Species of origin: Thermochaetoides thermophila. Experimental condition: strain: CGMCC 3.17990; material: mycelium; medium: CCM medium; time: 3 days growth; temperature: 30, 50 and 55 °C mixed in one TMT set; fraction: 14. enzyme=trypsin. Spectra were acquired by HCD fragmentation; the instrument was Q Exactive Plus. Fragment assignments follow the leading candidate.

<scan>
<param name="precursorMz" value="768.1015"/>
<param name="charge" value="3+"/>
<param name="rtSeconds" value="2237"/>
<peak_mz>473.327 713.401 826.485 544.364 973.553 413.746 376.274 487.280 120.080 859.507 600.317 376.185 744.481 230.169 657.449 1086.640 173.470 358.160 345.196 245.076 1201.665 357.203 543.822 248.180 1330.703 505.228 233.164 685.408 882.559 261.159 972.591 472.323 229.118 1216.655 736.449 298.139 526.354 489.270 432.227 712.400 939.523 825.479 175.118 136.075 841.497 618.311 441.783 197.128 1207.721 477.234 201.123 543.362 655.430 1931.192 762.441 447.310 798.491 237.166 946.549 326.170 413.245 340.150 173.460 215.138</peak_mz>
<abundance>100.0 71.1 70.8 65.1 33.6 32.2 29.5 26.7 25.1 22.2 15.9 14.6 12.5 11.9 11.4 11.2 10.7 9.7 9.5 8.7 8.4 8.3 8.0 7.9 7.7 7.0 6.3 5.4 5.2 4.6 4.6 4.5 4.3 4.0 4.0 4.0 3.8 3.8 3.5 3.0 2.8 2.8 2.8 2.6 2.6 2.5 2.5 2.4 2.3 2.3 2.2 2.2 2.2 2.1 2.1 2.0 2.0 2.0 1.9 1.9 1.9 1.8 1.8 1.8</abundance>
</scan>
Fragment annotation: [(376.274, "y1 +K[+229.1629]"), (473.327, "y2 +P"), (237.166, "y2^2"), (544.364, "y3 +A"), (657.449, "y4 +I"), (744.481, "y5 +S"), (859.507, "y6 +D"), (972.591, "y7 +I"), (1216.655, "y9 +DE"), (345.196, "b1 +[+229.1629]-N[+0.9840]"), (432.227, "b2 +S"), (600.317, "b4 +PA"), (713.401, "b5 +I"), (826.485, "b6 +I"), (973.553, "b7 +F"), (1086.640, "b8 +I"), (1201.665, "b9 +D"), (1330.703, "b10 +E"), (526.354, "y3-H2O"), (841.497, "y6-H2O"), (685.408, "a5"), (798.491, "a6"), (201.123, "SI internal"), (229.118, "ID internal"), (233.164, "IF-CO internal"), (245.076, "DE internal"), (261.159, "IF internal"), (340.150, "IDE-H2O internal"), (358.160, "IDE internal"), (376.185, "FID internal"), (489.270, "IFID internal"), (505.228, "FIDE internal"), (120.080, "imm(F)"), (230.169, "cleaved tag")]
Putative IDs: {"[+229.1629]-N[+0.9840]SPAIIFIDEIDSIAPK[+229.1629]": 0.99}
Modifications: a TMT 6/10/11-plex tag on the N-terminus, deamidation on N1 and a TMT 6/10/11-plex tag on K17; Monoisotopic mass: 2301.2874 Da; Error: -2.0 ppm; Intensity explained: 79%; Backbone bonds with an ion: 15 of 16; Protein's organism: Chaetomium thermophilum; Stretches of unproven order: P3-A4